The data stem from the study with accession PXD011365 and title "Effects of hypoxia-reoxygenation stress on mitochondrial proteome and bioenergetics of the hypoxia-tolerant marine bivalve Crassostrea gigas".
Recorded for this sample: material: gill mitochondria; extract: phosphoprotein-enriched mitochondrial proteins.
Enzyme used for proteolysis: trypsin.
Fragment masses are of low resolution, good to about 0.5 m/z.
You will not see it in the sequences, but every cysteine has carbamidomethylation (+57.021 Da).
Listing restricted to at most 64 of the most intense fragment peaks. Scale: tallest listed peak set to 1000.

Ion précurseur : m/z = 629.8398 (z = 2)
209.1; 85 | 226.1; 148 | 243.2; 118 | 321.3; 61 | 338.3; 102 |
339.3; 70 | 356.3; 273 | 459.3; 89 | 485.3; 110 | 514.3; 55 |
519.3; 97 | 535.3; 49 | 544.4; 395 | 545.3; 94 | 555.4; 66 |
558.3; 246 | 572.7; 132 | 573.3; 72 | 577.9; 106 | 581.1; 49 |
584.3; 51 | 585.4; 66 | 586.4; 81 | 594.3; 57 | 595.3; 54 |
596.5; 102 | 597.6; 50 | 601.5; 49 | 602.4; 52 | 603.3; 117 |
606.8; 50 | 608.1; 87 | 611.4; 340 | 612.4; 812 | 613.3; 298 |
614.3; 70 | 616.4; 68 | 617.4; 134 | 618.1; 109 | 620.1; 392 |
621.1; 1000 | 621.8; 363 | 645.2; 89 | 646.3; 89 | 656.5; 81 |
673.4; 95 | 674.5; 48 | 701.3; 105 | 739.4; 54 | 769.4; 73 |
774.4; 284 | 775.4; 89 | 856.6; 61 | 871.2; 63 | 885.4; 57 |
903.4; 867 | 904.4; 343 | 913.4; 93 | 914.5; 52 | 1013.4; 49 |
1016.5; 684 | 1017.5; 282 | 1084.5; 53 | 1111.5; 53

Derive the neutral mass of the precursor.
The calculation (m/z − 1.00728) × 2 returns 1257.665 Da.

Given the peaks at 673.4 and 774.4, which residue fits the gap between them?
The gap amounts to 101.0; the matching residue is threonine (T) at residue mass 101.0.

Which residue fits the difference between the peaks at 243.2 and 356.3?
The peaks are 113.1 apart, matching leucine or isoleucine (L/I) with residue mass 113.1.

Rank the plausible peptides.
{"NKIETDVANVR": "99%"}

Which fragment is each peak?
b2-NH3 = 226.1 | b2 = 243.2 | b3-H2O = 338.3 | b3 = 356.3 | y4 = 459.3 | b4 = 485.3 | y5 = 558.3 | b5 = 586.4 | precursor-H2O^2 = 621.1 | y6 = 673.4 | y6+i = 674.5 | b6 = 701.3 | y7 = 774.4 | y7+i = 775.4 | y8-H2O = 885.4 | y8 = 903.4 | y8+i = 904.4 | y9 = 1016.5 | y9+i = 1017.5 | b10 = 1084.5

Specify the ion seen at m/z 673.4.
The ion at m/z 673.4 is y6, corresponding to the last 6 residues (DVANVR), charge 1+.